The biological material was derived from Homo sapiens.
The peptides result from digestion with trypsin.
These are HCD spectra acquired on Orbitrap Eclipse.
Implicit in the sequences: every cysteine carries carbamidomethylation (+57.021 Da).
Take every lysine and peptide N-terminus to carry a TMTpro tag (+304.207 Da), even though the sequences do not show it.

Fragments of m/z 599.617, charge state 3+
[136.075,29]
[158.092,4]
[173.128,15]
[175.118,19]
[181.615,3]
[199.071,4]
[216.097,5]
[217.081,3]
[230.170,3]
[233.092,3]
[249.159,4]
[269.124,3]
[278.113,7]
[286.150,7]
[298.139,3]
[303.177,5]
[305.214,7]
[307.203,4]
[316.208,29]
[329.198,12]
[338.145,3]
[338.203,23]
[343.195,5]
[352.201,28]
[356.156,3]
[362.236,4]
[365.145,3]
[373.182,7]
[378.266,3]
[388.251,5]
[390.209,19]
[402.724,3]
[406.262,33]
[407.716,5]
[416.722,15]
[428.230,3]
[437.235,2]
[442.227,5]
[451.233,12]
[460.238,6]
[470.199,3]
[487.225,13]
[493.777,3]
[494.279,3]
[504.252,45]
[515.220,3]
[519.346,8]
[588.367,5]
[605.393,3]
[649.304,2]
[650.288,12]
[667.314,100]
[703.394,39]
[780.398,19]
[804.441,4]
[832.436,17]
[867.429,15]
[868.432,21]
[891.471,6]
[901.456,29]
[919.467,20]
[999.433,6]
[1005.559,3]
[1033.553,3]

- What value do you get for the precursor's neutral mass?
  Take the m/z, subtract 1.00728, multiply what remains by 3, and you get 1795.829 Da.

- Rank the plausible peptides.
  TLS(ph)DESIYNSQR [99%]

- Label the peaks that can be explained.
  136.075 imm(Y) | 158.092 y1-NH3 | 175.118 y1 | 199.071 int(ES-H2O) | 216.097 int(SQ) | 217.081 int(ES) | 278.113 int(YN) | 286.150 y2-NH3 | 303.177 y2 | 305.214 cleaved tag | 365.145 int(YNS) | 373.182 y3-NH3 | 378.266 a1 | 390.209 y3 | 406.262 b1 | 487.225 y4-NH3 | 504.252 y4 | 519.346 b2 | 588.367 b3-H3PO4 | 649.304 y5-H2O | 650.288 y5-NH3 | 667.314 y5 | 703.394 b4-H3PO4 | 780.398 y6 | 832.436 b5-H3PO4 | 867.429 y7 | 919.467 b6-H3PO4 | 999.433 b6-H2O

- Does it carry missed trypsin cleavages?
  No.

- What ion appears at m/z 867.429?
  The peak at m/z 867.429 is assigned to y7, which represents the last 7 residues (SIYNSQR), charge 1+.